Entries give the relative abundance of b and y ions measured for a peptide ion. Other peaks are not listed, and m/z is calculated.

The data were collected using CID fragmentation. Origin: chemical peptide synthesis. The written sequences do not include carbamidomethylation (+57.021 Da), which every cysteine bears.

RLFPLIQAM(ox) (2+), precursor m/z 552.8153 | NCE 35
166.0532|1200 y1;237.0903|3000 y2;270.1924|400 b2;365.1489|4800 y3;370.7445|300 b6²⁺
417.2609|8101 b3;434.7738|700 b7²⁺;470.2924|1500 b8²⁺;478.2330|2500 y4;514.3137|200 b4
591.3171|100 y5;627.3977|2900 b5;688.3698|7100 y6;740.4818|10000 b6;835.4382|500 y7
868.5403|5400 b7;939.5775|3899 b8

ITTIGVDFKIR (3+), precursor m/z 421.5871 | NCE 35
215.1390|1451 b2;282.1868|1936 y4²⁺;339.7003|323 y5²⁺;389.2345|323 y6²⁺;474.2873|1290 y8²⁺
524.8111|10000 y9²⁺;575.3350|3225 y10²⁺;678.3933|323 y5

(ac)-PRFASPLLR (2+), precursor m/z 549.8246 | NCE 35
175.1190|3301 y1;288.2030|500 y2;296.1717|2400 b2;349.6847|600 b6²⁺;401.2871|300 y3
406.2267|200 b7²⁺;443.2401|500 b3;462.7687|300 b8²⁺;480.2929|400 y8²⁺;498.3398|3601 y4
514.2772|1200 b4;585.3719|5200 y5;601.3093|3799 b5;656.4090|7002 y6;698.3621|100 b6
803.4774|10000 y7;811.4461|8799 b7;924.5302|8501 b8

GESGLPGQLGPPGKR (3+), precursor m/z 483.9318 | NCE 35
187.0713|700 b2;274.1034|200 b3;426.7561|1801 y8²⁺;444.2089|1100 b5;455.2669|200 y9²⁺
503.7932|10000 y10²⁺;554.3409|100 y5;560.3353|500 y11²⁺;588.8460|1801 y12²⁺;611.3624|200 y6
632.3621|7900 y13²⁺

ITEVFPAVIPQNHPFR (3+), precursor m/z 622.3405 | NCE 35
215.1390|600 b2;344.1816|400 b3;419.2401|200 y3;443.2500|1200 b4;448.2303|400 y7²⁺
504.7723|400 y8²⁺;554.3065|300 y9²⁺;590.3184|2800 b5;638.3515|10000 y11²⁺;711.8857|4399 y12²⁺
761.4199|2400 y13²⁺;825.9412|9102 y14²⁺;857.4767|100 b8;876.4650|1899 y15²⁺;895.4533|700 y7

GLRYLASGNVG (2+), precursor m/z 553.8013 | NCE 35
175.1077|200 y2;327.2139|200 b3;346.1721|100 y4;433.2041|400 y5;466.7511|1100 b9²⁺
504.2412|500 y6;516.2853|10000 b10²⁺;603.3613|700 b5;674.3984|1000 b6;761.4304|500 b7
780.3887|200 y8;818.4519|100 b8;932.4948|1000 b9